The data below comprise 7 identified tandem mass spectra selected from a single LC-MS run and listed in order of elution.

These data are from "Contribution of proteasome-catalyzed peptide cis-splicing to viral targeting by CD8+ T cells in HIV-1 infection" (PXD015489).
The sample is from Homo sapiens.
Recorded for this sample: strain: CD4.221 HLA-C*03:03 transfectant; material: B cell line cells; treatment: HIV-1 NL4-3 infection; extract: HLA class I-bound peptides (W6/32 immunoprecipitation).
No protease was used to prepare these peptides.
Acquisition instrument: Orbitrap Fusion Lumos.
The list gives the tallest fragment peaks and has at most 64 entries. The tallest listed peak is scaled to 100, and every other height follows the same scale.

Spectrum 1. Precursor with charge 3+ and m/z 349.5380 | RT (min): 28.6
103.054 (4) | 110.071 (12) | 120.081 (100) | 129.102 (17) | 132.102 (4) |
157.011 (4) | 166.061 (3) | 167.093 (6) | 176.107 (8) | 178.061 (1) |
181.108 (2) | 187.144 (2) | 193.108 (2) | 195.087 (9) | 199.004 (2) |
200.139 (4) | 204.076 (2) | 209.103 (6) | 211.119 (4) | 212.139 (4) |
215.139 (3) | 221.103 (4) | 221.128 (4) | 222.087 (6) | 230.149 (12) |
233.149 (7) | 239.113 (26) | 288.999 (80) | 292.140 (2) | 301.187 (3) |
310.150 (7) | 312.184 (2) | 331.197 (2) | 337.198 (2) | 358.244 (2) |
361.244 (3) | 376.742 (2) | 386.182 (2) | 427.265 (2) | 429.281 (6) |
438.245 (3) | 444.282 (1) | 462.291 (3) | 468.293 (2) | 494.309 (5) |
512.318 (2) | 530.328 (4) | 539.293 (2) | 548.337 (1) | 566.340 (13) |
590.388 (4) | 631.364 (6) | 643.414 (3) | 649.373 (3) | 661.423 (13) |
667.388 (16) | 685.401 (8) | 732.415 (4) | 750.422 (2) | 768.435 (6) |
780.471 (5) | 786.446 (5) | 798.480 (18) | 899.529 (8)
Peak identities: {"y(1) +L": 132.10, "y(2) +T": 233.15, "y(3) +K": 361.24, "y(4) +T": 462.29, "y(5) +K": 590.39, "y(6) +A": 661.42, "y(7) +H": 798.48, "y(8) +T": 899.53, "b(3) +FTH": 386.18, "y(2)-H2O": 215.14, "y(4)-H2O": 444.28, "y(6)-H2O": 643.41, "y(7)-H2O": 780.47, "a(2)": 221.13, "internal THA-H2O": 292.14, "internal AKT": 301.19, "internal THA": 310.15, "internal TKT": 331.20, "internal HAK": 337.20, "internal KTK": 358.24, "internal AKTK": 429.28, "internal THAK": 438.25, "Imm-H": 110.07, "Imm-F": 120.08}
Possible sequences:
1) FTHAKTKTL - almost certain
Modifications: none; Precursor neutral mass: 1045.592 Da

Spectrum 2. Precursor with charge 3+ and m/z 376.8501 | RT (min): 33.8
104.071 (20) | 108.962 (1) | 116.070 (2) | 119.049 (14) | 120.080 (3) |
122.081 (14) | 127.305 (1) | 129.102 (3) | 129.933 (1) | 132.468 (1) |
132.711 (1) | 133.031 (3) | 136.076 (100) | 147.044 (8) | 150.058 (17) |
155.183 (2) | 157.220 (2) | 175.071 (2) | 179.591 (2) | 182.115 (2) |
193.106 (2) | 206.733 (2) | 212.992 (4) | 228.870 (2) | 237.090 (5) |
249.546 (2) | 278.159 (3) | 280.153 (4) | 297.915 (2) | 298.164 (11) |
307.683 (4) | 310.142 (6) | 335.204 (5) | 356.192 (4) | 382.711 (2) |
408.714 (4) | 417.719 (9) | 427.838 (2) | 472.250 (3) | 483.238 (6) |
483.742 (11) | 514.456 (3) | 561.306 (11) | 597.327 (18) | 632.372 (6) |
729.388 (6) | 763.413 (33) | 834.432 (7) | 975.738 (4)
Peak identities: {"y(1) +M": 150.06, "y(2) +S": 237.09, "y(8)^2+": 483.24, "b(6)": 763.41, "internal SDLR": 472.25, "Imm-Y": 136.08}
Possible sequences:
1) YSDLRKESM - almost certain
Modifications: none; Precursor neutral mass: 1127.528 Da

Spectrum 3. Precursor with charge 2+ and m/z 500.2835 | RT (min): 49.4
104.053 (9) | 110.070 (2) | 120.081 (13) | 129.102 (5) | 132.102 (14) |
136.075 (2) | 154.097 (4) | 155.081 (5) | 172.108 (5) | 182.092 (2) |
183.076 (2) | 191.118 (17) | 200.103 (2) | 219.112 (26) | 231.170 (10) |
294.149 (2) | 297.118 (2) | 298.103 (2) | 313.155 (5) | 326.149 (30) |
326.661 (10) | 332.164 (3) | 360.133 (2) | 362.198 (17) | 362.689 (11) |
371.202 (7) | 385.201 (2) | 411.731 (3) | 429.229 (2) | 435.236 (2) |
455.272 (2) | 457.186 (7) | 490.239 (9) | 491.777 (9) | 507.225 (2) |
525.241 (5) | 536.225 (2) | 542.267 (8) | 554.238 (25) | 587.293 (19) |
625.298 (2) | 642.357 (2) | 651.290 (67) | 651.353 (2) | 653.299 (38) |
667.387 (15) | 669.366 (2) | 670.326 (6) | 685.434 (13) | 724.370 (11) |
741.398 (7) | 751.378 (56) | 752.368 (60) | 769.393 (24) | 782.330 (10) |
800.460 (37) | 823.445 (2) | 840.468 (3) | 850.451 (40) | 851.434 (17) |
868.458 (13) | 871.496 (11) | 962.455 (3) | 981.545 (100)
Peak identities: {"y(1) +L": 132.10, "y(2) +V": 231.17, "y(6)": 685.43, "y(7) +D": 800.46, "y(8) +A": 871.50, "b(2) +QA": 200.10, "b(5) +DAR": 542.27, "b(6) +Q": 670.33, "b(7) +V": 769.39, "b(7)^2+": 385.20, "b(8) +V": 868.46, "b(2)-H2O": 182.09, "b(2)-NH3": 183.08, "b(3)-H2O": 297.12, "b(3)-NH3": 298.10, "b(5)-NH3": 525.24, "b(6)-NH3": 653.30, "b(6)-H2O^2+": 326.66, "b(7)-H2O": 751.38, "b(7)-NH3": 752.37, "b(8)-H2O": 850.45, "b(8)-NH3": 851.43, "a(2)": 172.11, "a(7)": 741.40, "a(8)": 840.47, "internal ARQV": 455.27}
Possible sequences:
1) QADARQVVL - almost certain
Modifications: none; Precursor neutral mass: 998.552 Da
Probably co-isolated: FAMPPPHGM[+15.9949]/2 at m/z 500.72, with b(2) 219.11, y(3) 360.13, y(4) 457.19, y(5) 554.24, y(6) 651.29, y(7) 782.33

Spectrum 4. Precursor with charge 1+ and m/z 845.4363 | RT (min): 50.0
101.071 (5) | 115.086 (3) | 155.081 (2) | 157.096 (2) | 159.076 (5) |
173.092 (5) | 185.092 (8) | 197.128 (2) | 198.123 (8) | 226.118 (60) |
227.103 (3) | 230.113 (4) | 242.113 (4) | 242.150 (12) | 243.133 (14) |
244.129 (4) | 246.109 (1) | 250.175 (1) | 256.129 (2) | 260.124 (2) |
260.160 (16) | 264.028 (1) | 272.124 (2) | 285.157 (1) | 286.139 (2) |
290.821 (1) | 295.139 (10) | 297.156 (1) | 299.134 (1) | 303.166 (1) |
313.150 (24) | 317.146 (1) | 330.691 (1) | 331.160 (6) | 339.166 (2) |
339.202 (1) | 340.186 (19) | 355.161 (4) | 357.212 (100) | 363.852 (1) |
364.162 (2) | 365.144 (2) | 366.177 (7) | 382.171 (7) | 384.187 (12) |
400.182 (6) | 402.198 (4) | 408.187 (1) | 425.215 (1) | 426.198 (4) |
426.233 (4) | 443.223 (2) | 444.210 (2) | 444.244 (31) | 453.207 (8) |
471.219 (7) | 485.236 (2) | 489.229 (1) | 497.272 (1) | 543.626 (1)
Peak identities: {"y(2) +QL": 260.16, "y(3) +P": 357.21, "y(4) +S": 444.24, "b(2) +SA": 159.08, "b(3) +A": 230.11, "b(4) +T": 331.16, "b(5) +A": 402.20, "b(6) +S": 489.23, "y(2)-H2O": 242.15, "y(3)-H2O": 339.20, "y(4)-H2O": 426.23, "y(5)-H2O": 497.27, "b(4)-H2O": 313.15, "b(5)-H2O": 384.19, "b(6)-H2O": 471.22, "a(4)": 303.17, "internal AT-H2O": 155.08, "internal SP-CO": 157.10, "internal AT": 173.09, "internal SP": 185.09, "internal PQ-CO": 198.12, "internal PQ": 226.12, "internal TAS-H2O": 242.11, "internal AAT": 244.13, "internal ASP": 256.13, "internal TAS": 260.12, "Imm-Q": 101.07}
Possible sequences:
1) SAATASPQL - almost certain
Modifications: none; Precursor neutral mass: 844.429 Da

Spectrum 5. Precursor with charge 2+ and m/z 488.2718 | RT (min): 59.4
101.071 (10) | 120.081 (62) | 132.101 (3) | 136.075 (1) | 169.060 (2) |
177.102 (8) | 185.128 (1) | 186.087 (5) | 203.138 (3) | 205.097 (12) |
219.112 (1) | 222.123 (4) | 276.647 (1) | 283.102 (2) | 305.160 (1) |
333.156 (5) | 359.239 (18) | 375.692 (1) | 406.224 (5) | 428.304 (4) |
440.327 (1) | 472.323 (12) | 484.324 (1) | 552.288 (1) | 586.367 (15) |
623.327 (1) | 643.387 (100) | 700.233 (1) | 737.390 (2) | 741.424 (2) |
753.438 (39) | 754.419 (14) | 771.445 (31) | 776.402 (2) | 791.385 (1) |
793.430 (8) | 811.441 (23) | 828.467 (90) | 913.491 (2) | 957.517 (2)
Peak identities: {"y(1) +L": 132.10, "y(2) +A": 203.14, "y(3) +R": 359.24, "y(4) +I": 472.32, "y(5) +N": 586.37, "y(6) +G": 643.39, "y(7) +Q": 771.45, "y(8) +G": 828.47, "b(2) +FG": 205.10, "b(3) +Q": 333.16, "y(2)-H2O": 185.13, "y(7)-NH3": 754.42, "y(8)-NH3": 811.44, "y(8)-NH3^2+": 406.22, "a(2)": 177.10, "a(3)": 305.16, "internal GQ": 186.09, "Imm-Q": 101.07, "Imm-F": 120.08}
Possible sequences:
1) FGQGNIRAL - almost certain
Modifications: none; Precursor neutral mass: 974.529 Da

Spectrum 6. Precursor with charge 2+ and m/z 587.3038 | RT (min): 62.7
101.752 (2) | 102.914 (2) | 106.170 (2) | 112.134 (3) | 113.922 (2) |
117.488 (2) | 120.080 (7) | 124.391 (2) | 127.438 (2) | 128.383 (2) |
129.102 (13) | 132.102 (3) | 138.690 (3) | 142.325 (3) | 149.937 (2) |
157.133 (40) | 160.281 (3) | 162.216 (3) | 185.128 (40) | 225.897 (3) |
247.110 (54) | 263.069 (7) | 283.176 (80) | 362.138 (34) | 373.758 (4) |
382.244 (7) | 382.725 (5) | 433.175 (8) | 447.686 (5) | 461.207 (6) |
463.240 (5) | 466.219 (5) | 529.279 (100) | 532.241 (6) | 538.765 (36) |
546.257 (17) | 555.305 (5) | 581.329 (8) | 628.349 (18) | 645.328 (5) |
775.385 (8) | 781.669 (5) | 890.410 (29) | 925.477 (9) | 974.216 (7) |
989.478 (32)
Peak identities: {"y(2) +PM": 247.11, "y(5) +PGK": 529.28, "y(6) +V": 628.35, "y(7) +M[+15.9949]": 775.39, "y(8) +D": 890.41, "y(9) +V": 989.48, "b(2) +AI": 185.13, "b(5) +VDM[+15.9949]": 546.26, "b(6) +V": 645.33, "y(9)-CH4SO": 925.48, "b(6)-CH4SO": 581.33, "a(2)": 157.13, "precursor-CH4SO^2+": 555.31, "internal DM[+15.9949]": 263.07, "internal PGK": 283.18, "internal VDM[+15.9949]": 362.14, "internal VPGK": 382.24, "internal VDM[+15.9949]V": 461.21}
Possible sequences:
1) AIVDM[+15.9949]VPGKPM - almost certain
Modifications: oxidation on M5; Precursor neutral mass: 1172.593 Da

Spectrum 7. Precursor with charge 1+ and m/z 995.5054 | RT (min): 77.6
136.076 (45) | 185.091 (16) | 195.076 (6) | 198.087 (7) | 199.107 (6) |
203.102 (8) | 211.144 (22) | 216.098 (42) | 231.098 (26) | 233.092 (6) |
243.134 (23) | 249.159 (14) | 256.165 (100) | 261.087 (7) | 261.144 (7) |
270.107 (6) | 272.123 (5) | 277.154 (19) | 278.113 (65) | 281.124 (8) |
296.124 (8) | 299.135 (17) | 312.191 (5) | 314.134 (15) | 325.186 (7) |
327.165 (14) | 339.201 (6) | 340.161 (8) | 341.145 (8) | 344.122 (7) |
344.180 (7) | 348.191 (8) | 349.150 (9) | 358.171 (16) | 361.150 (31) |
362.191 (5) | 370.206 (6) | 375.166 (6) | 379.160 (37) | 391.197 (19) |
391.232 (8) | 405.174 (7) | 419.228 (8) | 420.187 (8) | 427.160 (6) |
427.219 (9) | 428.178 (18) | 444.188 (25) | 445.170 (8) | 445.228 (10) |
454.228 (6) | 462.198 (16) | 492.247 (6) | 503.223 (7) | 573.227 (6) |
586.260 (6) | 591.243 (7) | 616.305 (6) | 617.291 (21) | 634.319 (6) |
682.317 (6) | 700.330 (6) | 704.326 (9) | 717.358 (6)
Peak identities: {"y(2) +EL": 261.14, "y(3) +T": 362.19, "b(3) +AAI": 256.17, "b(4) +Y": 419.23, "b(6) +NT": 634.32, "y(2)-H2O": 243.13, "y(3)-H2O": 344.18, "y(4)-H2O": 445.23, "b(6)-H2O": 616.31, "b(6)-NH3": 617.29, "b(7)-H2O": 717.36, "a(4)": 391.23, "internal AIY": 348.19, "internal YNT-H2O": 361.15, "internal YNT": 379.16, "internal IYN": 391.20, "internal IYNT": 492.25, "Imm-Y": 136.08}
Possible sequences:
1) AAIYNTTEL - almost certain
Modifications: none; Precursor neutral mass: 994.498 Da